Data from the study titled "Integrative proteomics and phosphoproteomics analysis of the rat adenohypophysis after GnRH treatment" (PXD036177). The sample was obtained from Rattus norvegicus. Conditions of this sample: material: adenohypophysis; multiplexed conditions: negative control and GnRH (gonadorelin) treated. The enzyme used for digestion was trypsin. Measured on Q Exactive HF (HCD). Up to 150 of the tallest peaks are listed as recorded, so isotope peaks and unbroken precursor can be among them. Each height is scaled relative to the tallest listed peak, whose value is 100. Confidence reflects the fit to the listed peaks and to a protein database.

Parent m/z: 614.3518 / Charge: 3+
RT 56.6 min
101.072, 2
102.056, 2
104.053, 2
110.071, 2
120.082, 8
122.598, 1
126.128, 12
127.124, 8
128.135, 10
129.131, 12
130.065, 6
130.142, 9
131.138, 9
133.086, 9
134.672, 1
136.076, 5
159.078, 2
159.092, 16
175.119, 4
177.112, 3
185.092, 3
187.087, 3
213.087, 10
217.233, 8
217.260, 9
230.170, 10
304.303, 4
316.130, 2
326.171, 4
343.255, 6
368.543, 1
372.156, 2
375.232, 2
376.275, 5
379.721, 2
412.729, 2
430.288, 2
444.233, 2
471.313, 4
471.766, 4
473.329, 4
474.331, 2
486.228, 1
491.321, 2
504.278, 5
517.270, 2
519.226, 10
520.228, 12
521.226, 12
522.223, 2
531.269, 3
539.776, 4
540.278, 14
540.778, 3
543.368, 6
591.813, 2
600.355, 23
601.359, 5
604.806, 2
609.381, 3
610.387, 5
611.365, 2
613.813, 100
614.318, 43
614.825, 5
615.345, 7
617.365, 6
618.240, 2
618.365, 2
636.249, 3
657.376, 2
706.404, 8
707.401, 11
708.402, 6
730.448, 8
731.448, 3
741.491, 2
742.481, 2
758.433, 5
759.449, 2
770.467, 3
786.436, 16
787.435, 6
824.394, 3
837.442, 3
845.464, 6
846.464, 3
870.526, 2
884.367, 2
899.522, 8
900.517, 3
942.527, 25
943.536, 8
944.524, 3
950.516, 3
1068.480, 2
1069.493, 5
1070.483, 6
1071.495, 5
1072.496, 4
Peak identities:
175.119: y1 +R
375.232: y3 +TV
504.278: y4 +E
617.365: y5 +L
730.448: y6 +L
942.527: y8 +PD
471.766: y8²⁺
343.255: b1 +[TMT6plex]-L
471.313: b2 +Q
600.355: b3 +E
786.436: b4 +W
899.522: b5 +L
326.171: LPD internal
101.072: imm(Q)
102.056: imm(E)
159.092: imm(W)
230.170: intact tag
126.128: reporter ion
127.124: reporter ion
128.135: reporter ion
129.131: reporter ion
130.142: reporter ion
131.138: reporter ion
601.359: b3 13C
618.365: y5 13C
731.448: y6 13C
787.435: b4 13C
943.536: y8 13C
Possible identities: {"[TMT6plex]-LQEWLPDLLETVR": 0.99}
Modified residues: a TMT 6/10/11-plex tag on the N-terminus
Molecular formula: C82[13C]4H138N19[15N]O24
Theoretical neutral mass: 1840.0297 Da
Precursor mass error: +2.1 ppm
Explained intensity: 35%
Protein's organism: Rattus norvegicus
Order not fixed by the main ion series: P6-D7, T11-V12